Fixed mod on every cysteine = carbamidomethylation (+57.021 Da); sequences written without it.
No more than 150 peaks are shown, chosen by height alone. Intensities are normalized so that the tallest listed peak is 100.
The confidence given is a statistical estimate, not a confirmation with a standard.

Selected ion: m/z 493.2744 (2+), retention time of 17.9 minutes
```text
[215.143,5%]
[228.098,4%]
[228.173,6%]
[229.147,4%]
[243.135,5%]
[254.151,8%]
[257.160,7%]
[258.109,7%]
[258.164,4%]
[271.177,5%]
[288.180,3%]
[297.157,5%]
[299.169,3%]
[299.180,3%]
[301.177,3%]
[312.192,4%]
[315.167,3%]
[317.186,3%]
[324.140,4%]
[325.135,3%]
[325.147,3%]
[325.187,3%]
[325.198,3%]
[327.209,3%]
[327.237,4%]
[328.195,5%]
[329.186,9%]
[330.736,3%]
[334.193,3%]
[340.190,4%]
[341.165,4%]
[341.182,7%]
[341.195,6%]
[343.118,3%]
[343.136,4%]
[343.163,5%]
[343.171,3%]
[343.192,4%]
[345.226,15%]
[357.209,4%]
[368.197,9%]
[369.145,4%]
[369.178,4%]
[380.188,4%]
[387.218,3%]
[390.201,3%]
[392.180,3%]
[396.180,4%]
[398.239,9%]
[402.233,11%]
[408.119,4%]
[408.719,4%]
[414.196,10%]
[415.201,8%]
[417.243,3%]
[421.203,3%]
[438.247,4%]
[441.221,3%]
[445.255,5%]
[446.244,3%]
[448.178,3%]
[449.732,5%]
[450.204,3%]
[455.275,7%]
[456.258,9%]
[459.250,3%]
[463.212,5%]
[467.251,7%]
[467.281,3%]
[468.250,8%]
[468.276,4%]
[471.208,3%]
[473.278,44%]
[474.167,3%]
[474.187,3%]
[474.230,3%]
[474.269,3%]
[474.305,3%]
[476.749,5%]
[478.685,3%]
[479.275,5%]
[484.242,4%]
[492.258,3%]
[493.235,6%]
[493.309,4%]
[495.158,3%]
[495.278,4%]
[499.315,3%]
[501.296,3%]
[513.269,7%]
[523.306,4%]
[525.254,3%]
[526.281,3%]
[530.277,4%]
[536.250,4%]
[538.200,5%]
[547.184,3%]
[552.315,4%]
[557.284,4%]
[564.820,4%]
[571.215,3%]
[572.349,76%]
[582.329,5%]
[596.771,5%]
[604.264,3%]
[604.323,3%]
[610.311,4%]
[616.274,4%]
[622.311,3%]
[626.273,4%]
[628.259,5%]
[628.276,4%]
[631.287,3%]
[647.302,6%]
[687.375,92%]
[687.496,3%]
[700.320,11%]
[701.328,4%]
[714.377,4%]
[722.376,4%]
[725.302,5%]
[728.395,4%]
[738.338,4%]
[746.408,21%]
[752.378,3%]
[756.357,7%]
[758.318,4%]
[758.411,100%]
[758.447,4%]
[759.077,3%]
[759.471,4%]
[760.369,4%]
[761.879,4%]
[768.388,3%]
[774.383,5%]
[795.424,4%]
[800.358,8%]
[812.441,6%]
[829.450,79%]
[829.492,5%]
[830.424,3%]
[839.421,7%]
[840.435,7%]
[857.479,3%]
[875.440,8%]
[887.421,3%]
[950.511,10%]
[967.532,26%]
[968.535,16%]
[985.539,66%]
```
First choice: K(+27.99)AADVQAVR
Match probability: 0.75
Other contenders: (+27.99)-KAADVQAVR (0.15)
Neutral mass: 984.534 Da
Ions assigned (best match): y(2)-NH3 257.160, int AAD 258.109, a(3) 271.177, b(3) 299.169, y(3)-NH3 328.195, y(3) 345.226, b(4)-H2O 396.180, int VQAV 398.239, b(4) 414.196, y(4)-NH3 456.258, y(4) 473.278, b(5) 513.269, y(5) 572.349, y(6) 687.375, y(7) 758.411, y(8) 829.450, precursor 985.539

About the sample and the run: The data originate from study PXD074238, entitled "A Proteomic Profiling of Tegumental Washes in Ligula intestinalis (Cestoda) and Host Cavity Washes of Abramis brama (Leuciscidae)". Protease used: trypsin. Acquired on timsTOF Pro.